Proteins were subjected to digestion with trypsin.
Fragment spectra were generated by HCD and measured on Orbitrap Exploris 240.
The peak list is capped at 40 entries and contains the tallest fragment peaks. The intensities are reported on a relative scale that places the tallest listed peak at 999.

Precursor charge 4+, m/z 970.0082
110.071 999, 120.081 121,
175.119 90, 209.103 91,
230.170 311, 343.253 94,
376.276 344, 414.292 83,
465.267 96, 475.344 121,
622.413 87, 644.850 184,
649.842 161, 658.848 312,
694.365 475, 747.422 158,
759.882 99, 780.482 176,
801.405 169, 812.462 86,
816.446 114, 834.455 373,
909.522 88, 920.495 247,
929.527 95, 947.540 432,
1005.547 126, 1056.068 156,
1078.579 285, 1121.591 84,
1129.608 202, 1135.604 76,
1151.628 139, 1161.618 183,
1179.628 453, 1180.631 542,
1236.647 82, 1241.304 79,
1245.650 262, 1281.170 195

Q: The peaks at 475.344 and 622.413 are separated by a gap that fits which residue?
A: gap=147.069; residue=phenylalanine (F); residue mass=147.068

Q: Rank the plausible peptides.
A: (+229.16)-LAFGESLMTHAMTFTAVSEK(+229.16)DNQEGTFVK(+229.16)
Match confidence: confident

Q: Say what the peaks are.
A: 110.071 = immonium H, 120.081 = immonium F, 209.103 = internal HA, 230.170 = tag ion, 343.253 = b1, 376.276 = y1, 414.292 = b2, 475.344 = y2, 622.413 = y3, 649.842 = b10-H2O++, 658.848 = b10++, 694.365 = b11++, 747.422 = b5, 759.882 = b12++, 780.482 = y5, 801.405 = b13-H2O++, 812.462 = y10++, 816.446 = b6-H2O, 834.455 = b6, 909.522 = y6, 920.495 = y12++, 929.527 = b7-H2O, 947.540 = b7, 1005.547 = y14++, 1056.068 = y15++, 1078.579 = b8, 1129.608 = y16++, 1151.628 = y8, 1161.618 = b9-H2O, 1179.628 = b9, 1180.631 = b9 isotope, 1236.647 = y18-H2O++, 1245.650 = y18++, 1281.170 = y19++

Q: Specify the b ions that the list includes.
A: b1, b2, b5, b6, b7, b8, b9, b10, b11 and b12.